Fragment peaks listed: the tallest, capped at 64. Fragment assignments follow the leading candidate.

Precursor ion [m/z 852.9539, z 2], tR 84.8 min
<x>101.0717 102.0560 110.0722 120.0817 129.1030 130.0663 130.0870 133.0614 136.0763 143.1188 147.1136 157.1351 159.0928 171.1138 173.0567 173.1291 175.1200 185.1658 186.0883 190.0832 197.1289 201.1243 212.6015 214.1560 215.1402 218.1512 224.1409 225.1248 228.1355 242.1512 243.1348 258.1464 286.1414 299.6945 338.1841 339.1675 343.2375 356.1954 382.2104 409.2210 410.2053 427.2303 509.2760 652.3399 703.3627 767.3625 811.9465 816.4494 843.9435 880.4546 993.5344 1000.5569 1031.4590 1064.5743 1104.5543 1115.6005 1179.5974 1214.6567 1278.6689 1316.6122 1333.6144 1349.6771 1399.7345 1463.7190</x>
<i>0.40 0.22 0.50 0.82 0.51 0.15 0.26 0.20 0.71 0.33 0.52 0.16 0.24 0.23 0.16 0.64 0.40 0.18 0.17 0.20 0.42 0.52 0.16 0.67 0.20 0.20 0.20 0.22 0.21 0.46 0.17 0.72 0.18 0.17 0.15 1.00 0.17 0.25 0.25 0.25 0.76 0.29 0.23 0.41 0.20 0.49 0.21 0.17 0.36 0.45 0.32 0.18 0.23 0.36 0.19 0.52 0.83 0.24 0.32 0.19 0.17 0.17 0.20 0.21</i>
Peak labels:
b(3)-17: 339.1675
y(11): 1179.5974
b(4)-17: 410.2053
a(2): 214.1560
y(11)-64: 1115.6005
y(1): 147.1136
y(2)-17: 201.1243
y(1)-18: 129.1030
y(7): 767.3625
b(2): 242.1512
y(8): 880.4546
y(6): 652.3399
a(1): 101.0717
p-18^2: 843.9435
y(10): 1064.5743
int(AV-28): 143.1188
y(9): 993.5344
y(12): 1278.6689
b(4): 427.2303
y(1)-17: 130.0870
b(4)-18: 409.2210
b(3): 356.1954
int(AV): 171.1138
b(5)-17: 509.2760
b(2)-17: 225.1248
int(LN): 228.1355
b(2)-18: 224.1409
y(2): 218.1512
y(7)-64: 703.3627
int(AVD): 286.1414
int(NA): 186.0883
y(8)-64: 816.4494
b(3)-18: 338.1841
Call: QLNAVDALIDSM[Oxidation]SLAK - firm
Molecular formula: C72H125N19O26S
Calculated mass: 1703.8764 Da
Precursor error: +9.9 ppm
Bond coverage: 11 of 15
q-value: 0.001
Protein: X-ray repair cross-complementing protein 5 (XRCC5, P13010)
Position in protein: 450-465
Species: Homo sapiens
Cleavage: one end was not made by the enzyme
Order not shown by the fragments: Q1-L2, S11-L14

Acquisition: The sample originates from Homo sapiens. Sample conditions: strain: U-2 OS; material: cells. Digestion protease: trypsin. Instrument: Q Exactive HF, HCD.